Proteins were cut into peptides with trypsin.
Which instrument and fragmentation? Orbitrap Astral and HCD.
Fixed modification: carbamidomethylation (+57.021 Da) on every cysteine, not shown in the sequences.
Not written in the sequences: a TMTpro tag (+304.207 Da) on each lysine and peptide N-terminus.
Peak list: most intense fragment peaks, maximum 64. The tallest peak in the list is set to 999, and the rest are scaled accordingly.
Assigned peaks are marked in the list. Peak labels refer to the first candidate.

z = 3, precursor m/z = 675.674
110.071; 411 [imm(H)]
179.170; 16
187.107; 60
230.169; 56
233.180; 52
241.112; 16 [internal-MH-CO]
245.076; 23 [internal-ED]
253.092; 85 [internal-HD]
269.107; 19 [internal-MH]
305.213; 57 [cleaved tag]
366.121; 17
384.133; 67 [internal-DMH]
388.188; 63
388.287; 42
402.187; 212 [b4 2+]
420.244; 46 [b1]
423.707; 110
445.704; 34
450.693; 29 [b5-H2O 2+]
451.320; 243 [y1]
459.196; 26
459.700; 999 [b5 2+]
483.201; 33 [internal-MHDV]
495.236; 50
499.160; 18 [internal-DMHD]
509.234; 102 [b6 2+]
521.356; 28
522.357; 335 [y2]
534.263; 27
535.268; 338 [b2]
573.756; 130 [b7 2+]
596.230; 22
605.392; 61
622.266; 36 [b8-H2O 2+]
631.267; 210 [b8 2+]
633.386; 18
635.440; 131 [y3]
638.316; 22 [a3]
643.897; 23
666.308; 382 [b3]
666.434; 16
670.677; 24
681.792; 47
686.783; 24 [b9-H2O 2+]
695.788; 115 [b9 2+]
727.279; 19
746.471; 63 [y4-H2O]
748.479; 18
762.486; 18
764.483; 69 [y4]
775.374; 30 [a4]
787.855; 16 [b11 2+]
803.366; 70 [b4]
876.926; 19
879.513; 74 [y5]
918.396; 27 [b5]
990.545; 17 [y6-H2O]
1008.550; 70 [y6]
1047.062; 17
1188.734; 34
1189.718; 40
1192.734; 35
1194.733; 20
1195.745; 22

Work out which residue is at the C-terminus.
K (lysine).

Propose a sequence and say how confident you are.
1. DDMHDVEDELAK: confident, 99%

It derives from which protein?
Gamma-adducin (ADD3, Q9UEY8), residues 633 to 644.

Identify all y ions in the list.
y1, y2, y3, y4, y5 and y6.

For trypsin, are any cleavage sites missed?
None were missed.